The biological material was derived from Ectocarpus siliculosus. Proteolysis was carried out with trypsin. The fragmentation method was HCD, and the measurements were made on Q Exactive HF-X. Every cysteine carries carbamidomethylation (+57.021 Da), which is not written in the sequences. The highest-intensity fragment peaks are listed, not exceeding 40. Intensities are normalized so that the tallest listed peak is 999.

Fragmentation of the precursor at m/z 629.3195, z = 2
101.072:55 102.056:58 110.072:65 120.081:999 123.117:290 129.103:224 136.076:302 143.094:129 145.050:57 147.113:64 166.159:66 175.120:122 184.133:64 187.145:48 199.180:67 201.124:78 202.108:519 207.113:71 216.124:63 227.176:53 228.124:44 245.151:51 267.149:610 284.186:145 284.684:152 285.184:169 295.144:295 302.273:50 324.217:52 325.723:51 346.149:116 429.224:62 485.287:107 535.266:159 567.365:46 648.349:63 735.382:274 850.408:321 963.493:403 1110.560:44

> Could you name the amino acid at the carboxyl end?
Arginine, symbol R.

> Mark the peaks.
m/z 120.08: imm. F
m/z 267.15: a2
m/z 963.49: y8
m/z 850.41: y7
m/z 295.14: b2
m/z 735.38: y6
m/z 535.27: y4
m/z 175.12: y1
m/z 201.12: internal-SL
m/z 648.35: y5
m/z 1110.56: y9

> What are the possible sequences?
FFLDSLSICR 99%

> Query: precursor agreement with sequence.
Compared with the calculated m/z (629.3184), the error amounts to +1.7 ppm.